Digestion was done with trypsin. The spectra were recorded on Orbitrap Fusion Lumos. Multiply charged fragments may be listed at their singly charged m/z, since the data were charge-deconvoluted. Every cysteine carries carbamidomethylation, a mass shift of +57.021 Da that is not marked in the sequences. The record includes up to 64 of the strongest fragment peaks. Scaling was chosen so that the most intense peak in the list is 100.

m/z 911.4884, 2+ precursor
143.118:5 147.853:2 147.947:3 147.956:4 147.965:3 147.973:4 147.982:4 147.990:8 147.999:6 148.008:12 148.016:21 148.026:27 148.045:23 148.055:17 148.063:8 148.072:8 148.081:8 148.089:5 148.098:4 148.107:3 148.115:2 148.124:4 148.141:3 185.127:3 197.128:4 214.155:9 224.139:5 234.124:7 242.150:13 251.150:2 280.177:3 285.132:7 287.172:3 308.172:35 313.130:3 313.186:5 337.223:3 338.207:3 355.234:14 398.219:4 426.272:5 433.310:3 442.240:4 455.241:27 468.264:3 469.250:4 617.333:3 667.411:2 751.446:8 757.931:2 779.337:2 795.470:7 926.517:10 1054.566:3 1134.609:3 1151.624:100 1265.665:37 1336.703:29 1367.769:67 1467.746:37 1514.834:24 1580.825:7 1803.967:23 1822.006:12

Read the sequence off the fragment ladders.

Precursor record: m/z 911.4884 | charge 2+ | neutral mass 1820.962 Da.

Reading from the C-terminal end, the y series starts at water plus a proton (19.018):
y1 185.127: +166.109 = R(+10.01)
y2 313.186: +128.059 = Q
y3 426.272: +113.086 = L/I
y5 667.411: +241.139 = a mass that would fit L/I + Q
y6 795.470: +128.059 = Q
y7 926.517: +131.047 = M
y8 1054.566: +128.049 = Q
y9 1151.624: +97.058 = P
y10 1265.665: +114.041 = N
y11 1336.703: +71.038 = A
y12 1467.746: +131.043 = M
y13 1580.825: +113.079 = L/I
Going from the last y ion to the whole peptide (MH+): 241.14 = a mass that would fit L/I + Q

b ions, from the N-terminus, starting at a proton (1.007):
b2 242.150: +241.143 = a mass that would fit L/I + Q
b3 355.234: +113.084 = L/I

These singly charged ions give only part of the sequence: <gap 241.143>LMANPQMQ<gap 241.139>LQR(+10.01). Any L could be I.

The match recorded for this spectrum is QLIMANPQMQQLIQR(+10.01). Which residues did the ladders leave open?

Gap 241.143 -> QL (241.143)
Gap 241.139 -> QL (241.143)
The peptide's calculated mass is 1820.963 Da.

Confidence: 0.99
Assigned peaks:
y1+ 185.13
y2+ 313.19
y3+ 426.27
y5+ 667.41
y6+ 795.47
y7+ 926.52
y8+ 1054.57
y9+ 1151.62
y10+ 1265.67
y11+ 1336.70
y12+ 1467.75
y13+ 1580.83
b2+ 242.15
b3+ 355.23
y7-NH3++ 455.24
b2-H2O+ 224.14
b3-H2O+ 337.22
b3-NH3+ 338.21
b4-H2O+ 468.26
b4-NH3+ 469.25
a2+ 214.16